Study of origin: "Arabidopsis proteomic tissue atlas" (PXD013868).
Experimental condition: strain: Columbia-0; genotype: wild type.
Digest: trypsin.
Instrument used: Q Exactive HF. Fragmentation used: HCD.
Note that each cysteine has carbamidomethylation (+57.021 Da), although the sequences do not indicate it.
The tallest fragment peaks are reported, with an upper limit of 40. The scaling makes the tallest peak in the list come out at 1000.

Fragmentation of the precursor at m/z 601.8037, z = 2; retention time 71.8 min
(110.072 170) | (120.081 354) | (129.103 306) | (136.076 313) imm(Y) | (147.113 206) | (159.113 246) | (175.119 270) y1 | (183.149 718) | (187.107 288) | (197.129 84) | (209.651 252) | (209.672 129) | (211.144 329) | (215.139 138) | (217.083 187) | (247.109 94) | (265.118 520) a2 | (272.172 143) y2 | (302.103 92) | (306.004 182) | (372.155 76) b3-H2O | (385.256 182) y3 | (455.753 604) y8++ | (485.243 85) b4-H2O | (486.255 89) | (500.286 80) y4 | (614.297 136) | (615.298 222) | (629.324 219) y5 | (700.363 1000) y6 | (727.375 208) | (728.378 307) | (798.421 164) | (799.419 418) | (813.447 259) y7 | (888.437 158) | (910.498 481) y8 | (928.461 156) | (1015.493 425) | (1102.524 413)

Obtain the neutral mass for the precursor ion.
1201.593 Da [(m/z − 1.00728) × 2].

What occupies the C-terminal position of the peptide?
It is arginine (R).

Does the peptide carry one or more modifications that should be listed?
No, none to report.

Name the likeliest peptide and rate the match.
EYPIAEDLPR (99%)

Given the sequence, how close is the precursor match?
Expected m/z 601.8062; deviation -4.2 ppm.

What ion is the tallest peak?
You are looking at y6 at m/z 700.363, which corresponds to the last 6 residues (AEDLPR), charge 1+.

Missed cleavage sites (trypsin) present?
Zero.

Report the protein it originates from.
Probable phosphoglucomutase, cytoplasmic 2 (At1g70730, Q9SGC1), residues 163 to 172; number of other genes with the same peptide: 3.